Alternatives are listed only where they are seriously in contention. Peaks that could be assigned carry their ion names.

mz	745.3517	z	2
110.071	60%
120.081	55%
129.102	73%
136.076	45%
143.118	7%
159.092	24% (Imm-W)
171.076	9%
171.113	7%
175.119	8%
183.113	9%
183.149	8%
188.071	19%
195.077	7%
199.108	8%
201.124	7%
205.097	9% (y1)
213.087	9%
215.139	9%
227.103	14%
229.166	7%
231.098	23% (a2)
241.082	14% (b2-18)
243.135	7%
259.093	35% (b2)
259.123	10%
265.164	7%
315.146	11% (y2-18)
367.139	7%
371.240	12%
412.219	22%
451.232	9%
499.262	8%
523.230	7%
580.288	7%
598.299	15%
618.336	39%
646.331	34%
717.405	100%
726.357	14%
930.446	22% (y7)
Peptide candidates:
1) EELSTPEGKWQW: probable, 90%
Molecular formula: C68H96N16O22 | Precursor error: +0.2 ppm | Cleavages seen: 3 of 11 | Protein match: Protein TASOR (TASOR, Q9UK61) | Position in protein: 1354-1365 | Observed mass: 1488.689 Da

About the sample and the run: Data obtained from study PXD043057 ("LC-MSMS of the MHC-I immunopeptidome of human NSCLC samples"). This sample is of Homo sapiens origin. Experimental condition: material: lung tumor tissue; clinical group: non-small cell lung carcinoma; extract: MHC class I immunoprecipitation (W6/32), eluted peptides. The workflow contained no protease digestion step. The instrument used was orbitrap.